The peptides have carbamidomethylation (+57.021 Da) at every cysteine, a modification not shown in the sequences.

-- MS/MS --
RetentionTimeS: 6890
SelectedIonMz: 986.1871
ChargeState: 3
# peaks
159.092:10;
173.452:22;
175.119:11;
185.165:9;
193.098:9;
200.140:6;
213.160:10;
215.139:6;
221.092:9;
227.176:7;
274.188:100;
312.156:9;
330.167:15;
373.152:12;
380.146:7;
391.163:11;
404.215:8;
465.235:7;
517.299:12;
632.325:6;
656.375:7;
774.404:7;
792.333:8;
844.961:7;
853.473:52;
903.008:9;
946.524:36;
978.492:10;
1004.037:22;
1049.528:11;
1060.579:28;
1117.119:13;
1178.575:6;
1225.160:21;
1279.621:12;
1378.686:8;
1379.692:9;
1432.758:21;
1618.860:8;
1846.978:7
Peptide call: GYTSVSEILDSVPGVNVQEGLRPAVDVR
Estimated confidence: 0.90
Runners-up: nothing close
Molecular formula: C128H210N36O44
Calculated mass: 2955.5302 Da
Share of listed intensity explained: 62%
Bond coverage: 11 of 27
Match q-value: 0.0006
Observed mass: 2955.539 Da
Residues the ladder does not order: G1-Y2, T3-V5, S6-E7, P13-R22, P23-D26
Interpreted peaks: 175.12 (y1), 193.10 (a2), 221.09 (b2), 227.18 (int IL), 274.19 (y2), 312.16 (int SEI-H2O), 330.17 (int SEI), 391.16 (b4-H2O), 656.38 (y6), 844.96 (y16-NH3²⁺), 853.47 (y16²⁺), 903.01 (y17²⁺), 946.52 (y18²⁺), 1004.04 (y19²⁺), 1060.58 (y20²⁺), 1117.12 (y21²⁺), 1225.16 (y23²⁺)

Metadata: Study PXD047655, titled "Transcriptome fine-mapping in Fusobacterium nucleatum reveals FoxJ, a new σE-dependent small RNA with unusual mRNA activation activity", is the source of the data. Origin (species): Fusobacterium nucleatum subsp. nucleatum ATCC 23726. Conditions of this sample: strain: ATCC 23726; material: cells; genome: NZ_CP028109.1. Proteolytic enzyme: trypsin. Mass spectrometer: Orbitrap Fusion. Fragmentation method: HCD.